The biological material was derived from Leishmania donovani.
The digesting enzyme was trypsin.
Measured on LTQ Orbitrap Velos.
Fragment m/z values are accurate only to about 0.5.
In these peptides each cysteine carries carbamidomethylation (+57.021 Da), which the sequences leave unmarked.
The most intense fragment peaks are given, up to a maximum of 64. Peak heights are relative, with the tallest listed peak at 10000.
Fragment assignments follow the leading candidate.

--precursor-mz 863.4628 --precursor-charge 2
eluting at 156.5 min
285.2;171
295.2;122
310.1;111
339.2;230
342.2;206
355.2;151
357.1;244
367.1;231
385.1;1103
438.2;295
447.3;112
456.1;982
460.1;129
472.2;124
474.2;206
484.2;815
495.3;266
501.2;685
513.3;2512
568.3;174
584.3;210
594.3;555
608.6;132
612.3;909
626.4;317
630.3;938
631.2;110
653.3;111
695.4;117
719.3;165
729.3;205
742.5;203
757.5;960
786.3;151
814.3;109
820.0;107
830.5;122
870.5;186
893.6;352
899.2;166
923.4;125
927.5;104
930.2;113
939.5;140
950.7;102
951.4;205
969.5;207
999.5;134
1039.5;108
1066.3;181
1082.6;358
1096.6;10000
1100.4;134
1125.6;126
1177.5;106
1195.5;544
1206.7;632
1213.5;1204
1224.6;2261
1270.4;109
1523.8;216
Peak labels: 385.1 [b4-H2O+], 474.2 [a5+], 484.2 [b5-H2O+], 495.3 [y5-H2O+], 513.3 [y5+], 612.3 [b6-H2O+], 626.4 [y6+], 630.3 [b6+], 631.2 [b6+ M+1], 757.5 [y7+], 951.4 [b9-H2O+], 969.5 [b9+], 1082.6 [b10-H2O+], 1096.6 [y10+], 1195.5 [b11-H2O+], 1206.7 [y11-H2O+], 1213.5 [b11+], 1224.6 [y11+]
Proposed sequence: EGTDVQPEIMIPLVGK, very likely, 90%
Error: +5.3 ppm; Matched intensity: 73%; Bond coverage: 5 of 15; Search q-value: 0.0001; Neutral mass: 1724.911 Da; Stretches of unproven order: E1-V5, P7-I9, P12-K16